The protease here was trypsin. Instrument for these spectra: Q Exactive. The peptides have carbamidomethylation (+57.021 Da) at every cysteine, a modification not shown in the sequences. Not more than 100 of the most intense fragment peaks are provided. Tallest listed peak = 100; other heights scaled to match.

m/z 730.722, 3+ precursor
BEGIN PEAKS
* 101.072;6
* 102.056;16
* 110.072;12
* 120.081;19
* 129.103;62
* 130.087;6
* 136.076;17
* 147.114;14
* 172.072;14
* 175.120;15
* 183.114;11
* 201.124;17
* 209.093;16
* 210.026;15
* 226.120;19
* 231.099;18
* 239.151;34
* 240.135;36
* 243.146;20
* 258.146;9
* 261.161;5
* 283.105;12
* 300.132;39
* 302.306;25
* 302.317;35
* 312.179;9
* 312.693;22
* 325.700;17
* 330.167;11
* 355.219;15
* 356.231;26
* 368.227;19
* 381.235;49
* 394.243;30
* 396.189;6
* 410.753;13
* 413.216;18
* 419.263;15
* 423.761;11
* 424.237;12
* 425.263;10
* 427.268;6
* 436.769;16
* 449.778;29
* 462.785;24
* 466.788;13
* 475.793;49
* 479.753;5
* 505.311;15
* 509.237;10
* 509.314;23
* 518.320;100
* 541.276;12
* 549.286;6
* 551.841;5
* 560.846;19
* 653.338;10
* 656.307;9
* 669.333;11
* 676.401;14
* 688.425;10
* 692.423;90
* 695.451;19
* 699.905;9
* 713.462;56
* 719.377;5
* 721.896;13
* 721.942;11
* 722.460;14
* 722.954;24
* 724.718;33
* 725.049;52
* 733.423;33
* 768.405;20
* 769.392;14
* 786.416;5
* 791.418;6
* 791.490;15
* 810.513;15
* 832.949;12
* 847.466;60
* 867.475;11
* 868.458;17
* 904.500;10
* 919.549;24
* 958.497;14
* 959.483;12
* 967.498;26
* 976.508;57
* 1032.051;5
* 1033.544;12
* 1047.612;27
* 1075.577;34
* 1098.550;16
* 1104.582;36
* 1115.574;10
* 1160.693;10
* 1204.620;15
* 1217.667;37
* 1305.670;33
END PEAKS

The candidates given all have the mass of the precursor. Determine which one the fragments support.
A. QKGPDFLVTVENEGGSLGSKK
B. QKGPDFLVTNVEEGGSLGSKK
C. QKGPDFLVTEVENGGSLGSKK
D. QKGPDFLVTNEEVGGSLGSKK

C
The b and y ions that match come to 11 for A, 10 for B, 15 for C and 10 for D.

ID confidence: 99%
Marked peaks: y1 at 147.11, y4 at 419.26, y7 at 676.40, y8 at 733.42, y9 at 847.47, y9^2 at 424.24, y10 at 976.51, y11 at 1075.58, y12 at 1204.62, y13 at 1305.67, y13^2 at 653.34, y16^2 at 832.95, y19^2 at 967.50, b7 at 786.42, b10 at 1115.57, y1-H2O at 129.10, y1-NH3 at 130.09, y10-H2O at 958.50, y10-NH3 at 959.48, y10-H2O^2 at 479.75, b2-H2O at 239.15, b2-NH3 at 240.14, b5-NH3 at 509.24, b6-NH3 at 656.31, b7-H2O at 768.41, b7-NH3 at 769.39, b8-H2O at 867.48, b8-NH3 at 868.46, b10-NH3 at 1098.55, b10-H2O^2 at 549.29, a1 at 101.07, precursor-H2O^3 at 724.72, precursor-NH3^3 at 725.05, internal-GSL at 258.15, internal-VTE at 330.17, imm. E at 102.06, imm. F at 120.08